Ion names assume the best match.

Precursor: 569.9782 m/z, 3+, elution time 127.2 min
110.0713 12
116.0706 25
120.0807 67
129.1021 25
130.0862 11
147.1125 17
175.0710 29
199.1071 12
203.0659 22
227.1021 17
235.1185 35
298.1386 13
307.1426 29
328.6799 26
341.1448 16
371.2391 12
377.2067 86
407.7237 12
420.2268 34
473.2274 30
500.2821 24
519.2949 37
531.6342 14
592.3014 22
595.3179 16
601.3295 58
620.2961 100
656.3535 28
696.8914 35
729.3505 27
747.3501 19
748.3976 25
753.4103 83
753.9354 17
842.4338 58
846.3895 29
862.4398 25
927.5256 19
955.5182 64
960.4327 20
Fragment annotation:
  147.1125 y1 +K
  307.1426 y2 +C(cam)
  420.2268 y3 +L
  519.2949 y4 +V
  656.3535 y5 +H
  328.6799 y5++
  753.4103 y6 +P
  377.2067 y6++
  696.8914 y12++
  531.6342 y14+++ +SL
  203.0659 b2 +DS
  729.3505 b7
  842.4338 b8 +L
  955.5182 b9 +L
  595.3179 b11++ +PH
  129.1021 y1-H2O
  130.0862 y1-NH3
  298.1386 b3-H2O
  175.0710 a2
  927.5256 a9
  235.1185 internal-PH
  110.0713 Imm-H
Interpretation: DSLADRALLPHVLC(cam)K
Probability correct: 99%
Chemical formula: C74H126N22O22S; Calculated monoisotopic mass: 1706.9138 Da; Mass error: -0.6 ppm; Intensity explained: 58%; Cleavages seen: 11 of 14; Taxon: Homo sapiens; Residues whose order the peaks leave open: A4-A7
Likely co-fragmented peptide: C(cam)RGVFPENFTERVP (3+), giving y1 116.0706, y3 371.2391, b4 473.2274, y4 500.2821, y5 601.3295, b5 620.2961, y6 748.3976, b7 846.3895, y7 862.4398, b8 960.4327

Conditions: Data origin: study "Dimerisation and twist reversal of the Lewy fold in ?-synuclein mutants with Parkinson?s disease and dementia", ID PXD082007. Source organism: Homo sapiens. Conditions of this sample: material: brain; extract: sarkosyl-insoluble fraction; method: label-free LC-MS/MS, Q Exactive Plus. Digest: trypsin. Ions fragmented via HCD.